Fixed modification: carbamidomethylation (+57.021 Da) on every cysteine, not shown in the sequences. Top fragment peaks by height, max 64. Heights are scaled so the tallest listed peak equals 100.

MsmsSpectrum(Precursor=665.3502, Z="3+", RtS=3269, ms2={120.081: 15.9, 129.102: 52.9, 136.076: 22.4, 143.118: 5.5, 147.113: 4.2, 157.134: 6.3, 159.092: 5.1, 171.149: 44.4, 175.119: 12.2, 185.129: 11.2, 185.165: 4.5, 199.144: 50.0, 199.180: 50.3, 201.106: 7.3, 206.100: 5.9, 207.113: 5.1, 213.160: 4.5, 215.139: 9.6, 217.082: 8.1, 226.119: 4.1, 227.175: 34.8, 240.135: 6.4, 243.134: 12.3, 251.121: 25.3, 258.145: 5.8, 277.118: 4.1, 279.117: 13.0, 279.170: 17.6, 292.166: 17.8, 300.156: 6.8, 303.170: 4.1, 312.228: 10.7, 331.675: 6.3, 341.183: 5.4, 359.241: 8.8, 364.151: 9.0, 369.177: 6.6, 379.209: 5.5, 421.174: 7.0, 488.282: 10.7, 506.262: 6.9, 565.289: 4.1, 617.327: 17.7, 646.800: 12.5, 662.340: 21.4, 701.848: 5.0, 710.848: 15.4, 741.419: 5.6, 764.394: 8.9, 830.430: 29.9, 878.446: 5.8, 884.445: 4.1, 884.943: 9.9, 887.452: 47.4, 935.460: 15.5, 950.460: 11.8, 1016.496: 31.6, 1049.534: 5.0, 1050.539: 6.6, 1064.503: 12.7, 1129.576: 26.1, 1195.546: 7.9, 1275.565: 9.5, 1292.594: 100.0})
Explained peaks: 120.081 [imm F]; 136.076 [imm Y]; 175.119 [y1]; 199.180 [a2]; 227.175 [b2]; 359.241 [y3]; 488.282 [y4]; 617.327 [y5]; 646.800 [y11 2+]; 701.848 [y12-H2O 2+]; 710.848 [y12 2+]; 764.394 [y6]; 878.446 [y7]; 884.445 [y15 2+]; 935.460 [y8]; 1064.503 [y9]; 1195.546 [y10]; 1275.565 [y11-NH3]; 1292.594 [y11]
Proposed peptides:
1) LLLAYKPMEGNFEEIAR (prob. 99%)
PTMs: none
Theoretical neutral mass: 1993.0343 Da
Explained intensity: 38%
Taxon: Homo sapiens
Observed mass: 1993.029 Da
Residues the ladder does not order: L3-Y5, I15-A16

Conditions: Organism: Homo sapiens. The sample: clinical group: histologically normal; time: adult; material: monocytes; extract: basic reversed-phase peptide fractionation; method: basic reversed-phase fractionation, LTQ Orbitrap Elite; fraction: 05. The peptide ions were fragmented by HCD.